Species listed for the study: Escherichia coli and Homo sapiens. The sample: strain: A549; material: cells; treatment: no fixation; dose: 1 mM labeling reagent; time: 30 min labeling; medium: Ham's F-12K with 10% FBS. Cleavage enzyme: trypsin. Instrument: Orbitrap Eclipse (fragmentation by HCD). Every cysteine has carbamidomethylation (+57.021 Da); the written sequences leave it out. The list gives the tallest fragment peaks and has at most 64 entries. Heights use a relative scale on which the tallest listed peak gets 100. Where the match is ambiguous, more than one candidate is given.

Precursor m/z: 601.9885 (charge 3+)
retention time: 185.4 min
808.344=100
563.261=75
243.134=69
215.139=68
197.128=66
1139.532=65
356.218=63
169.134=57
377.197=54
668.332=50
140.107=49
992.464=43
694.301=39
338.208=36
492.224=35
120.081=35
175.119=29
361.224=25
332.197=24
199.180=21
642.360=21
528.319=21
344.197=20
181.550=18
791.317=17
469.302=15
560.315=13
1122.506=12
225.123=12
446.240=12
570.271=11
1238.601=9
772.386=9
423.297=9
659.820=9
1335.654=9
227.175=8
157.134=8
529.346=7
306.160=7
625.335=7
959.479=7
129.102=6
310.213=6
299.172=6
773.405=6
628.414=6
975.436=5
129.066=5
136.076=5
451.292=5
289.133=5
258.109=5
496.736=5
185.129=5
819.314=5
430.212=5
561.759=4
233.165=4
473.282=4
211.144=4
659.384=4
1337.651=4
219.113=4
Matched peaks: 175.119 y1 +R; 306.160 y2 +M; 377.197 y3 +A; 492.224 y4 +D; 563.261 y5 +A; 694.301 y6 +M; 808.344 y7 +N; 992.464 y8 +K[+56.0262]; 496.736 y8^2; 1139.532 y9 +F; 570.271 y9^2; 1238.601 y10 +V; 1335.654 y11 +P; 668.332 y11^2; 243.134 b2 +EI; 356.218 b3 +L; 469.302 b4 +I; 289.133 y2-NH3; 791.317 y7-NH3; 975.436 y8-NH3; 1122.506 y9-NH3; 561.759 y9-NH3^2; 659.820 y11-NH3^2; 225.123 b2-H2O; 338.208 b3-H2O; 451.292 b4-H2O; 215.139 a2; 169.134 PV-CO internal; 197.128 PV internal; 199.180 IL-CO internal; 211.144 IP internal; 227.175 IL internal; 258.109 ADA internal; 299.172 K[+56.0262]N internal; 310.213 IPV internal; 332.197 FK[+56.0262] internal; 344.197 PVF internal; 423.297 LIPV internal; 430.212 K[+56.0262]NM internal; 446.240 FK[+56.0262]N internal; 528.319 PVFK[+56.0262] internal; 642.360 PVFK[+56.0262]N internal; 773.405 PVFK[+56.0262]NM internal; 120.081 immonium F
Putative peptide: EILIPVFK[+56.0262]NMADAMR (90%)
PTMs: propionylation on K8; Monoisotopic mass: 1802.9423 Da; Mass error: +0.8 ppm; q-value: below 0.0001; Protein: ATP-citrate synthase (ACLY, P53396); Residues: 547-561; Species: Homo sapiens; Residues whose order the peaks leave open: E1-I2